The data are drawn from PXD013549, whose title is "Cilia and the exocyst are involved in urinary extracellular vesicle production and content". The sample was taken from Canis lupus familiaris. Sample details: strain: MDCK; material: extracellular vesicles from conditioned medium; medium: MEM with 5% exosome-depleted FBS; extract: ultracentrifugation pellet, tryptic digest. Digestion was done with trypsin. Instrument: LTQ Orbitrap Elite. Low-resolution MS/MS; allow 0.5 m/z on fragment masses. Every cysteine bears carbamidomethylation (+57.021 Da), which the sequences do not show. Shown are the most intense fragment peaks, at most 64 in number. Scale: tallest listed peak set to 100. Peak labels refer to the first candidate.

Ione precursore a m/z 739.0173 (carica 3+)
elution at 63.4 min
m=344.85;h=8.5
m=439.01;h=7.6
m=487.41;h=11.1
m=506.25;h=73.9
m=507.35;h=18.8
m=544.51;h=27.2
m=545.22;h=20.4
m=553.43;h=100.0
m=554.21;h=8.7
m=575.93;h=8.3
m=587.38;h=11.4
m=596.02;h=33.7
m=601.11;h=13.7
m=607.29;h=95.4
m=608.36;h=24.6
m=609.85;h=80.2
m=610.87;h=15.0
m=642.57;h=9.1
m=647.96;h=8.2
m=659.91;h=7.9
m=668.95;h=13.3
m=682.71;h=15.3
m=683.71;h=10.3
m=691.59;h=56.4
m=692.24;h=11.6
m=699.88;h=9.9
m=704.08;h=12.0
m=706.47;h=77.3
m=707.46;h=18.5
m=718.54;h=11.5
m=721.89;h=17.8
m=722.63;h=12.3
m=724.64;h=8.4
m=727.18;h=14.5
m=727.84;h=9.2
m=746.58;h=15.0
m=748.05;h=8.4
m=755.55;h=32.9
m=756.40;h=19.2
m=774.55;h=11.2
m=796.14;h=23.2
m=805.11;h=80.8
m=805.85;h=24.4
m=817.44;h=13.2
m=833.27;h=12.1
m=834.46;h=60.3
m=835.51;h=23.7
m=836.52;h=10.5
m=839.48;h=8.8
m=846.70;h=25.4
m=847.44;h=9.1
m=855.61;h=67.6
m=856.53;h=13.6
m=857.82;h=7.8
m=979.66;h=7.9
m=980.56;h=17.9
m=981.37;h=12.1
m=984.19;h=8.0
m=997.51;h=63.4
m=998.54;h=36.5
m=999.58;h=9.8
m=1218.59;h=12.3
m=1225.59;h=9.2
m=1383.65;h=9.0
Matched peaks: 506.25 (y4), 607.29 (y5), 706.47 (y6), 834.46 (y7), 997.51 (y8), 1225.59 (y10), 774.55 (y13++), 979.66 (y17++), 439.01 (b8++), 553.43 (b10++), 1218.59 (b11), 609.85 (b11++), 691.59 (b12++), 755.55 (b13++), 805.11 (b14++), 855.61 (b15++), 817.44 (y7-NH3), 507.35 (y4 isotope), 608.36 (y5 isotope), 707.46 (y6 isotope), 835.51 (y7 isotope), 998.54 (y8 isotope)
Best match: CPSSHVHANDIYQVTPAYR
Confidence: very high, 99%
Also possible: -
Molecular formula: C96H143N29O30S
Precursor error: +1.1 ppm
Bond coverage: 10 of 18
Protein: Tubulointerstitial nephritis antigen like 1 (TINAGL1, A0A8C0P6B8)
Residues: 327-345
Protein's organism: Canis lupus
Order taken from the database: C1-P2, S3-V6, H7-A8, P16-R19